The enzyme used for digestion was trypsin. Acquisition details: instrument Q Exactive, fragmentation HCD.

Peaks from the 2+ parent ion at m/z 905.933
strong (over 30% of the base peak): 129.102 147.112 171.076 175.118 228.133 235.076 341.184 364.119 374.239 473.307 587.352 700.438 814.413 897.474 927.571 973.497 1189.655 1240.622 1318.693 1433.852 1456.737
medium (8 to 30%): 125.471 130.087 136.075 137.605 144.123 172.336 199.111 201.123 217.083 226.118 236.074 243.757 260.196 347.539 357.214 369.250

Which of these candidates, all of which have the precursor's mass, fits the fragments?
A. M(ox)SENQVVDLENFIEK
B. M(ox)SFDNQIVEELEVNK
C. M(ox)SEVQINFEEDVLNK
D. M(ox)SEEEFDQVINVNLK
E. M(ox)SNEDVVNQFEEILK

D, i.e. M(ox)SEEEFDQVINVNLK. b and y ions that find a matching peak: 3 for A, 2 for B, 5 for C, 11 for D and 3 for E.

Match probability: 99%
Ion assignments: 147.112 = y1+; 260.196 = y2+; 374.239 = y3+; 473.307 = y4+; 587.352 = y5+; 700.438 = y6+; 927.571 = y8+; 1189.655 = y10+; 1318.693 = y11+; 235.076 = b2+; 364.119 = b3+; 129.102 = y1-H2O+; 130.087 = y1-NH3+; 357.214 = y3-NH3+; 171.076 = b2-CH4SO+; 217.083 = internal SE; 228.133 = internal QV